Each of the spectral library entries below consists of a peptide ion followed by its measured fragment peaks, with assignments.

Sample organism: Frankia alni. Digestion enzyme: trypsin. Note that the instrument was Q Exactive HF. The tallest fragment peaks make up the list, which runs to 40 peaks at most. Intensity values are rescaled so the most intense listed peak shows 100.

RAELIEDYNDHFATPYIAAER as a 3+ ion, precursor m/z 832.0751
175.118 25 y1
242.148 7
299.060 9
355.068 22
583.357 9 b5
638.321 11 y11²⁺
656.308 10
664.806 29
670.299 7 b11-NH3²⁺
678.810 58 b11²⁺
738.341 23
752.351 36 b12²⁺
752.843 21
762.397 7
787.860 23 b13²⁺
819.436 83 y7
821.423 7
823.390 8
823.914 7
826.066 29 precursor-H2O³⁺
827.088 10
827.426 46 b7
828.416 21
829.383 28 b14-H2O²⁺
829.874 21 b14-NH3²⁺
834.387 8 y14²⁺
838.382 17 b14²⁺
920.496 46 y8
921.484 10
968.464 7 b16²⁺
991.520 100 y9
1060.576 8
1073.464 7
1104.535 9 b9
1138.590 60 y10
1139.579 22
1219.569 89 b10
1221.559 10
1422.581 8
1423.593 9
Confidence in the match: 0.99

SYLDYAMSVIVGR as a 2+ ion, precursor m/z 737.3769
120.081 23
129.102 11
136.076 25 Imm-Y
147.113 6
159.092 3
173.129 7
175.119 13 y1
185.164 3
199.181 5
201.124 10 int LD-CO
205.098 9
207.113 3 int YA-CO
223.108 100 a2
229.118 6 int LD
232.140 20 y2
233.164 5
235.107 3 int YA
249.159 3
251.103 64 b2
331.208 13 y3
341.148 5
350.135 5 int DYA
364.187 8 b3
392.181 11 int YLD
444.291 19 y4
461.202 6 b4-H2O
475.803 4
476.306 5
479.213 9 b4
543.362 11 y5
630.393 38 y6
634.339 3
761.434 54 y7
832.472 60 y8
951.603 7
995.531 42 y9
1008.616 7
1031.553 5
1110.559 58 y10
1223.649 29 y11
Confidence in the match: 0.99

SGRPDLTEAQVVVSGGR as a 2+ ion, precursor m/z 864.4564
175.119 17 y1
216.181 8
244.165 13
273.165 4 a3
284.135 5 b3-NH3
299.171 11 int AQV
301.162 62 b3
359.167 14 y4-NH3
366.177 6
376.191 11 y4
475.261 5 y5
513.242 100 b5
528.261 13 b10²⁺
574.330 5 y6
577.791 16 b11²⁺
626.328 6 b6
627.323 6 b12²⁺
714.376 16 y14²⁺
749.883 5
750.383 6
783.927 5 y15-NH3²⁺
801.449 6 y8
842.453 25
842.942 20
849.447 17
855.452 42 precursor-H2O²⁺
856.426 39 b8
872.495 23 y9
1001.533 11 y10
1055.508 5 b10
1088.115 7
1102.590 16 y11
1154.577 6 b11
1215.670 87 y12
1232.666 12
1253.651 20 b12
1352.727 17 b13
1427.751 76 y14
1553.784 6 b16
1571.812 6
Confidence in the match: 0.99

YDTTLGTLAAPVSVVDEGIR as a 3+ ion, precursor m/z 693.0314
157.134 22 int LA-CO
169.134 37 int PV-CO
173.128 14
175.119 27 y1
185.128 21 int LA
197.128 20 int PV
201.123 16
219.133 23
221.128 12
266.150 16 int PVS-H2O
279.098 12 b2
284.161 11 int PVS
345.224 19 y3
474.267 39 y4
488.322 13
499.291 13
535.796 21 y10²⁺
589.295 40 y5
630.347 14
658.427 16
659.431 17
688.363 67 y6
734.335 15 b7-H2O
738.377 13
756.385 13
786.487 32
787.483 54
847.427 12 b8-H2O
874.464 100 y8
885.553 32
886.556 64
918.461 16 b9-H2O
972.465 12
973.526 25 y9
989.494 14 b10-H2O
999.644 16
1070.585 86 y10
1086.672 16
1141.618 12 y11
1200.744 12
Confidence in the match: 0.99

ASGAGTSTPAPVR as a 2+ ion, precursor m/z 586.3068
129.102 14
131.082 15 a2
141.066 5 b2-H2O
147.112 6
159.076 16 b2
175.120 14 y1
198.087 44 b3-H2O
216.098 33 b3
239.083 10
242.113 7
259.140 21 a4
269.123 7 b4-H2O
287.135 17 b4
299.134 3
338.144 7
356.154 6
371.240 19 y3
374.165 5
427.194 12 b6-H2O
434.234 5 y9-H2O²⁺
489.258 7
498.264 10 y11-H2O²⁺
521.781 9
539.330 100 y5
541.780 5 y12-H2O²⁺
542.281 6 y12-NH3²⁺
568.283 6
577.304 19 precursor-H2O²⁺
597.257 3
640.376 29 y6
657.355 10
691.382 7
727.408 62 y7
828.457 22 y8
867.482 11
868.451 3 y9-NH3
885.479 62 y9
899.493 12
956.522 10 y10
1013.537 14 y11
Confidence in the match: 0.99

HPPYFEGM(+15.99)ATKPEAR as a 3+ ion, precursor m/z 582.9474
129.102 56
136.076 15 Imm-Y
138.066 6
147.113 6
149.024 8
175.119 20 y1
227.102 6 int PE
230.149 7 int TK
233.128 9 int PY-CO
235.119 84 b2
244.093 8
246.156 54 y2
261.123 9 int PY
444.250 26
456.750 6
472.251 100 y4
483.568 6
504.910 22 y13³⁺
515.925 45
516.603 7
525.263 18
531.266 8
537.260 88 y14³⁺
555.612 24
576.942 31 precursor-H2O³⁺
600.347 23 y5
626.803 24 y11²⁺
676.331 10 y12-CH4SO²⁺
676.818 6
701.390 19 y6
708.335 7 y12²⁺
708.841 10 y12²⁺ 13C
724.866 32 y13-CH4SO²⁺
725.358 22
756.860 37 y13²⁺
772.427 16 y7
773.385 56 y14-CH4SO²⁺
805.387 35 y14²⁺
828.367 8 b7
976.492 6 y9
Confidence in the match: 0.99